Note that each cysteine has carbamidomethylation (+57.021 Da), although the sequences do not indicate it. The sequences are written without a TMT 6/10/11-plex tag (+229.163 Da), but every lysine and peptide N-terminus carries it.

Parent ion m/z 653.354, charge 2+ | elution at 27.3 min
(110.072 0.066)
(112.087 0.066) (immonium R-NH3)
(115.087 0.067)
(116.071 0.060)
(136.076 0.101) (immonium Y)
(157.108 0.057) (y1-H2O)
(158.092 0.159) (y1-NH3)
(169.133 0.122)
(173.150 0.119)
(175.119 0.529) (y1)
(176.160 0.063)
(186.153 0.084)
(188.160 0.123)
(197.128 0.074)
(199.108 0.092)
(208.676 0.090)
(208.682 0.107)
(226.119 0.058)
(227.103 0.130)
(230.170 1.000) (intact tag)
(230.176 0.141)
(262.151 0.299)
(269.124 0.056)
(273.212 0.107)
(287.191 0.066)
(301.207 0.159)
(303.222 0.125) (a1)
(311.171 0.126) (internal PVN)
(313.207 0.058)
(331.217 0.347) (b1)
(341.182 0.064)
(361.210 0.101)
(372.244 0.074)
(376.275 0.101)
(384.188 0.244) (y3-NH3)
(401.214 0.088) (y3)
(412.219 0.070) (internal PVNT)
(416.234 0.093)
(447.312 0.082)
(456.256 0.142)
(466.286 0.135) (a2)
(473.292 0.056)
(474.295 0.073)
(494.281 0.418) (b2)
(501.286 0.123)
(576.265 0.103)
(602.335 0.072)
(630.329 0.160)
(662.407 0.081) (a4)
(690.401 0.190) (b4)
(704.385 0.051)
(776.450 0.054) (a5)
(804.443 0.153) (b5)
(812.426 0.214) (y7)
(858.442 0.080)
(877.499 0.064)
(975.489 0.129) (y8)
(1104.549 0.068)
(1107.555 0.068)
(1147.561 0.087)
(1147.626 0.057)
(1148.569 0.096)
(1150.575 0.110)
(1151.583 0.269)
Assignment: TYPVNTPER (99%)
Calculated monoisotopic mass: 1304.6928 Da
Matched intensity: 50%
Bonds covered: 6 of 8
Source protein: DnaJ homolog subfamily C member 2 (DNAJC2, Q99543)
Species: Homo sapiens
Measured neutral mass: 1304.693 Da

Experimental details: Sample from Homo sapiens. Experimental condition: run type: fraction series; material: cells; fraction: 2. Protein cleavage by trypsin. Spectra from Q Exactive HF, fragmentation method HCD.